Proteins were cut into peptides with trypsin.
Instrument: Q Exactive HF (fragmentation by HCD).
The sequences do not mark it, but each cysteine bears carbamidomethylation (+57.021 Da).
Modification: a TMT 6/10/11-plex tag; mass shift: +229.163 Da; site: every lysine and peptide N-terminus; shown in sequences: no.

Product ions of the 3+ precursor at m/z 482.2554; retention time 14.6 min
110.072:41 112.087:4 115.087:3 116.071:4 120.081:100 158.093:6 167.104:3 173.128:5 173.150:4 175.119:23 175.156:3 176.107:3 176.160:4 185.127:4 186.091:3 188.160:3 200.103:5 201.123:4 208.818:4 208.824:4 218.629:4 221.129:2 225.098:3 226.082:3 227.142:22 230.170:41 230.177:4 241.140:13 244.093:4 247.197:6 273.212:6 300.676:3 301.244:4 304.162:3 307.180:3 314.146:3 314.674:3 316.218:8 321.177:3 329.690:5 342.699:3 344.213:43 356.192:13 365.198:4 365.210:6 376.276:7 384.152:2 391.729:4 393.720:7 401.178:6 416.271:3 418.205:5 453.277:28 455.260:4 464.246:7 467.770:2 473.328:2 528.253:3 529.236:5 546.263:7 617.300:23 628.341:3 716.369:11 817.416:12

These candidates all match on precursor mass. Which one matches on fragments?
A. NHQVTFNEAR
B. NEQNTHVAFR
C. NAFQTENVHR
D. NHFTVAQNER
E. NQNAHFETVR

NHFTVAQNER, labeled D.

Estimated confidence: secure
Annotated peaks: 175.119 [y1]; 304.162 [y2]; 418.205 [y3]; 546.263 [y4]; 617.300 [y5]; 716.369 [y6]; 817.416 [y7]; 344.213 [b1]; 241.140 [b2++]; 628.341 [b3]; 314.674 [b3++]; 365.198 [b4++]; 158.093 [y1-NH3]; 401.178 [y3-NH3]; 528.253 [y4-H2O]; 529.236 [y4-NH3]; 464.246 [b2-NH3]; 356.192 [b4-H2O++]; 316.218 [a1]; 453.277 [a2]; 173.128 [int. TV-CO]; 200.103 [int. AQ]; 201.123 [int. TV]; 226.082 [int. NE-H2O]; 244.093 [int. NE]; 314.146 [int. AQN]; 110.072 [immonium H]; 112.087 [immonium R-NH3]; 120.081 [immonium F]; 230.170 [whole tag]